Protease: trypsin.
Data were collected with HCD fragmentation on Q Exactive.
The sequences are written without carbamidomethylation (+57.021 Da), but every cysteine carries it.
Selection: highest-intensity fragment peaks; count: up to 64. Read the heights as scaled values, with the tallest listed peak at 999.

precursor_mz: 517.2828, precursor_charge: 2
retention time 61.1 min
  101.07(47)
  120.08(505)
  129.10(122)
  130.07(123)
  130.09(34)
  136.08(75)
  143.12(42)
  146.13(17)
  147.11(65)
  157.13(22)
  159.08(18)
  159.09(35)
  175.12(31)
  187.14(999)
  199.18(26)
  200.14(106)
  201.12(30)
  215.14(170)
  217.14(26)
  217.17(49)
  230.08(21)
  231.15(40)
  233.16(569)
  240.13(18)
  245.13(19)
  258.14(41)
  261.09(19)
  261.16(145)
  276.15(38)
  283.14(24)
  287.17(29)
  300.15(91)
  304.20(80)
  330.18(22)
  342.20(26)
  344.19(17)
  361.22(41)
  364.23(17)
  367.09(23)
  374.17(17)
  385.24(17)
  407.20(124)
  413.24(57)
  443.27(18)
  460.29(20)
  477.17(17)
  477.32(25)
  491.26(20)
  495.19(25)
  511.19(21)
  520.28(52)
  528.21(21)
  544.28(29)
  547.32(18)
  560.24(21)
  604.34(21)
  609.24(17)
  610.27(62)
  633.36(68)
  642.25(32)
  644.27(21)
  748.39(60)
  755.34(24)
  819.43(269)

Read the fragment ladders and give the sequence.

For the precursor at m/z 517.2828 in charge state 2+, the neutral mass is 1032.551 Da.

y series read C-terminus first; origin at water plus a proton (19.018):
y1 147.11: +128.09 = K
y2 276.15: +129.04 = E
y3 407.20: +131.05 = M
y4 520.28: +113.08 = L/I
y5 633.36: +113.08 = L/I
y6 748.39: +115.03 = D
y7 819.43: +71.04 = A
Last y ion to whole peptide (MH+): 214.13 = tentatively L/I + T, order unknown

So far the sequence reads [214.13 Da]ADLLMEK, with masses in place of the unread parts. L is written for L/I.

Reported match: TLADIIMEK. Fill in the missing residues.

Gap 214.13 -> TL (214.132)
The whole peptide comes to 1032.553 Da, against 1032.551 measured.

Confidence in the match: 99%
Annotated peaks: 129.10 [y1-H2O], 130.09 [y1-NH3], 147.11 [y1], 187.14 [a2], 215.14 [b2], 258.14 [y2-H2O], 276.15 [y2], 300.15 [internal-LAD], 342.20 [internal-DII], 374.17 [internal-IME], 407.20 [y3], 413.24 [internal-LADI], 520.28 [y4], 633.36 [y5], 748.39 [y6], 819.43 [y7]